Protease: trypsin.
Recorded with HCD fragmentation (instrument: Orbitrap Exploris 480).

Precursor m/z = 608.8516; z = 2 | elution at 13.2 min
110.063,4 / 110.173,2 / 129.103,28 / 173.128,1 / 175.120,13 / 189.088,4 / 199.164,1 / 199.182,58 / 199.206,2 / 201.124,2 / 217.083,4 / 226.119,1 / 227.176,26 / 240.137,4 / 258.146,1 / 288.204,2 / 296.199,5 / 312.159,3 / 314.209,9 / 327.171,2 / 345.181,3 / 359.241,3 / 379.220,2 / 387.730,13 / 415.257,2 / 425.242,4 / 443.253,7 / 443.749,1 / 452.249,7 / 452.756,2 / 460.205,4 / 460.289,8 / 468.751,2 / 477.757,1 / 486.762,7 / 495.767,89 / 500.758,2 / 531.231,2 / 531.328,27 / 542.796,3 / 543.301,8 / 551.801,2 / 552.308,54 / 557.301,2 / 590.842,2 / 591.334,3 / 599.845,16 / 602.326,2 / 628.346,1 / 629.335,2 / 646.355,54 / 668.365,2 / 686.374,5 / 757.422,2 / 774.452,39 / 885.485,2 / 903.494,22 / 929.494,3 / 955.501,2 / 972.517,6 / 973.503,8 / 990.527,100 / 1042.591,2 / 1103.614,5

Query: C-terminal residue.
R = arginine.

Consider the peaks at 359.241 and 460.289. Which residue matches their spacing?
Between the peaks lies a gap of 101.048, matching threonine (T), for which the residue mass is 101.048.

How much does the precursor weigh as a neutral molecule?
Taking the proton mass 1.00728 off the m/z and then multiplying by 2 gives 1215.689 Da.

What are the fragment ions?
175.120 [y1]; 288.204 [y2]; 359.241 [y3]; 460.289 [y4]; 531.328 [y5]; 646.355 [y6]; 774.452 [y7]; 387.730 [y7^2]; 903.494 [y8]; 452.249 [y8^2]; 990.527 [y9]; 495.767 [y9^2]; 1103.614 [y10]; 552.308 [y10^2]; 227.176 [b2]; 314.209 [b3]; 443.253 [b4]; 686.374 [b6]; 757.422 [b7]; 929.494 [b9]; 1042.591 [b10]; 628.346 [y6-18]; 629.335 [y6-17]; 379.220 [y7-17^2]; 885.485 [y8-18]; 972.517 [y9-18]; 973.503 [y9-17]; 486.762 [y9-18^2]; 543.301 [y10-18^2]; 296.199 [b3-18]; 425.242 [b4-18]; 668.365 [b6-18]; 199.182 [a2]; 415.257 [a4]; 599.845 [p-18^2]; 173.128 [internal LS-28]; 189.088 [internal SE-28]; 201.124 [internal LS]; 217.083 [internal SE]; 240.137 [internal EK-18]; 258.146 [internal EK]; 327.171 [internal SEK-18]; 345.181 [internal SEK]; 460.205 [internal SEKD]

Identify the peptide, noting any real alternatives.
LLSEKDATAIR [almost certain, 99%]

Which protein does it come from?
Glutaredoxin-related protein (DEACI_1336, A0A8S0W7Q1), residues 4 to 14.

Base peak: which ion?
The peak at m/z 990.527 is y9: the last 9 residues (SEKDATAIR), charge 1+.

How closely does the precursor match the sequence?
m/z (calc) = 608.8484; error = +5.2 ppm.